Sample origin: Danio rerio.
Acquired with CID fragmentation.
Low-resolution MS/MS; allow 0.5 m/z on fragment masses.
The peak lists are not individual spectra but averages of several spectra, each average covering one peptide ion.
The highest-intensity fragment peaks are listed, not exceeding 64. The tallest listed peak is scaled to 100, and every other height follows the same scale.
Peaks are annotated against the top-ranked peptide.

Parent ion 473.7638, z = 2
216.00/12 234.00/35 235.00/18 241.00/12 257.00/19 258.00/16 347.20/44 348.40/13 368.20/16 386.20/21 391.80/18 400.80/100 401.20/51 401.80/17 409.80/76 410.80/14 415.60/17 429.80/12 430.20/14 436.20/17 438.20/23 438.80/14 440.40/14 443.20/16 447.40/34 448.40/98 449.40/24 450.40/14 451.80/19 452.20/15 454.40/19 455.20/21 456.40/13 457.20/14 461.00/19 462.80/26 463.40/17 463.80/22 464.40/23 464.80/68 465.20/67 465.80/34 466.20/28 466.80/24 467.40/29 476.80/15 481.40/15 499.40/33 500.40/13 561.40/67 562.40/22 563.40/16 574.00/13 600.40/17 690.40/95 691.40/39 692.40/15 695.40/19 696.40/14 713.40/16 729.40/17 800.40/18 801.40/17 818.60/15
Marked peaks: y2 +SK 234.00 | y3 +L 347.20 | y4 +T 448.40 | y5 +I 561.40 | y6 +E 690.40 | y7 +Q 818.60 | y7++ 409.80 | b3 +AGQ 257.00 | b4 +E 386.20 | b5 +I 499.40 | b6 +T 600.40 | b7 +L 713.40 | b8 +S 800.40 | b4-H2O 368.20 | b7-H2O 695.40 | precursor-H2O++ 464.80 | y4 isotope 449.40 | b5 isotope 500.40 | y5 isotope 562.40 | y6 isotope 691.40
Leading candidate: AGQEITLSK (prob. 99%)
Formula: C40H71N11O15; Theoretical neutral mass: 945.5131 Da; Stretches of unproven order: A1-G2